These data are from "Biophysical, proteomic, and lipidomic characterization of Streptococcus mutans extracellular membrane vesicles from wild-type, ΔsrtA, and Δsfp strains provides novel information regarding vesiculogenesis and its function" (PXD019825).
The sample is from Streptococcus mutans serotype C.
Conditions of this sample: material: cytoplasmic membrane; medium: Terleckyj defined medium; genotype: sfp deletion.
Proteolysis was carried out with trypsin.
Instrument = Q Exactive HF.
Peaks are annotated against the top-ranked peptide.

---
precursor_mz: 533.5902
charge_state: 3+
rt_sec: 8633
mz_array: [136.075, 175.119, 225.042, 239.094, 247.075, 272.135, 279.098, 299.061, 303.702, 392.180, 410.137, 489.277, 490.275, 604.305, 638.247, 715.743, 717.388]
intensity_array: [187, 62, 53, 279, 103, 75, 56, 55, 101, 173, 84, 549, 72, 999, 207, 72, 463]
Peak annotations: 175.119 = y1 +R, 489.277 = y4 +SLN, 604.305 = y5 +D, 717.388 = y6 +I, 247.075 = b2 +MD, 410.137 = b3 +Y, 638.247 = b5 +LD, 272.135 = y2-NH3, 279.098 = int DY, 392.180 = int DYL, 136.075 = immonium Y
Proposed peptide: MDYLDMLIDSLNR
ID confidence: firm
Other candidates: none found
Modifications: none; Error: +0.5 ppm; Explained intensity: 82%; From protein: DUF664 domain-containing protein (IGS65_000680, A0AAX1K2N7); Protein positions: 1-13